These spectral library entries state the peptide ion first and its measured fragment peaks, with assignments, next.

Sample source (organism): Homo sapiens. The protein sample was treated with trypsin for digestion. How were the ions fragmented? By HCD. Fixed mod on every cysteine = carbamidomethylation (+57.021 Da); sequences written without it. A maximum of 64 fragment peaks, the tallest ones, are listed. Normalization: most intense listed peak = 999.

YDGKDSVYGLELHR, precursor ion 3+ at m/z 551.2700
110.07 98 imm. H
116.98 49
119.05 84
129.10 67
136.08 918 imm. Y
143.12 414 int GL-CO
171.12 109 int GL
175.12 568 y1
192.05 64
207.12 50
215.14 71
221.09 63 int YG
233.10 159
235.15 64
251.11 69 a2
252.15 52
268.66 75 y4-H2O^2
279.10 117 b2
284.13 138
286.15 62
287.14 47
301.00 49
304.17 552
307.08 76
312.18 262 y2
330.96 333
332.97 95
335.07 217
336.12 81 b3
340.95 68
346.93 248
352.10 62
362.71 87 y6^2
364.95 83
368.10 135
406.96 82
425.27 546 y3
430.94 256
434.14 89
444.25 173 y7^2
448.95 62
451.17 70
467.13 54
490.96 193
495.13 55
507.13 61
524.15 57
536.30 123 y4-H2O
537.30 48 y9^2
554.31 621 y4
562.80 209
620.21 46
644.33 169
660.82 131
667.40 175 y5
706.42 62 y6-H2O
707.41 64
724.42 999 y6
744.37 54
821.44 153
887.49 753 y7
984.52 120
986.56 168 y8
1202.58 47
Chance of being right: 90%

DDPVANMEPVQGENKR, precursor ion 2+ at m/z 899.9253
115.09 19
116.07 17
129.10 20
161.43 23
169.13 201 int PV-CO
175.12 51 y1
197.13 71 int PV
246.09 32 int NM
268.17 66 int PVA
273.84 26
285.19 25
320.04 27
328.11 340 b3
329.30 28
381.82 27
382.21 69 int PVAN
399.19 117 a4
417.26 57 y3
427.18 267 b4
478.99 33
498.22 212 b5
509.99 61
548.16 65
576.15 57
590.90 35
603.32 161 y5
612.26 110 b6
617.92 33
642.29 47 int PVANME
655.36 35
686.83 43 y12^2
704.22 37
729.77 35
731.38 69 y6
743.30 138 b7
780.08 37
784.89 303 y14^2
842.91 45
866.60 46
872.35 42 b8
891.42 59 prec-NH3^2
927.50 999 y8
988.85 49
1056.55 368 y9
1085.00 41
1086.52 36
1187.59 256 y10
1188.58 118
1301.62 389 y11
1372.66 327 y12
Chance of being right: 99%

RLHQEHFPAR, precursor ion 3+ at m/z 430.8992
110.07 744 imm. H
112.09 35 imm. R-NH3
120.08 217 imm. F
129.10 37
167.06 117
169.05 30
169.10 42 int PA
175.11 33
175.12 443 y1
186.12 31
204.13 32 b3^2
208.95 501
210.95 284
212.64 32
221.10 51
232.06 47
242.20 32 a2
249.10 34
251.15 63 int LH
253.17 32 b2-NH3
257.14 56 int HF-CO
268.16 169 b4^2
270.19 45 b2
285.13 46 int HF
314.17 107 y5^2
318.92 38
320.92 138
325.20 40 y3-H2O
326.18 140 y3-NH3
332.68 117 b5^2
341.02 31
343.02 36
343.21 963 y3
359.03 187
360.03 254
360.98 34
361.03 999
378.20 42
378.70 51
379.21 45 int LHQ
379.26 57 a3
387.21 466
392.70 32 b6-NH3^2
401.21 309 b6^2
407.25 425 b3
424.28 35
424.90 38 prec-H2O^3
425.22 164 prec-NH3^3
433.72 39 y7-H2O^2
460.74 66
473.25 34 y4-NH3
474.74 59 b7^2
490.28 708 y4
507.31 96 a4
535.31 179 b4
567.79 35 y9^2
590.00 31
619.32 33
627.33 275 y5
636.36 240 a5
647.33 50 b5-NH3
664.35 577 b5
756.38 144 y6
801.41 103 b6
Chance of being right: 99%

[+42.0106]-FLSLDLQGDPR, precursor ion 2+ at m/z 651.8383
120.08 188 imm. F
128.11 30
129.10 24
130.09 12
134.10 12
144.08 17
147.11 13
162.09 374 a1
173.13 48 int LS-CO
175.12 89 y1
201.12 35 int LS
204.13 11
227.18 11
229.12 15 int LD
229.17 39
233.17 11
254.16 14 y2-H2O
255.15 35 y2-NH3
257.17 45
272.17 999 y2
275.18 303 a2
276.13 11
285.16 58 b2-H2O
293.17 14
303.17 79 b2
316.15 40 int SLD
354.18 21
372.19 91 b3-H2O
390.20 45 b3
429.24 13 int LSLD
439.27 13
444.22 14 y4
572.28 38 y5
618.32 24 b5
685.36 82 y6
800.39 97 y7
884.51 15
913.47 57 y8
982.50 12 y9-H2O
1000.51 246 y9
1113.58 21 y10
Chance of being right: 99%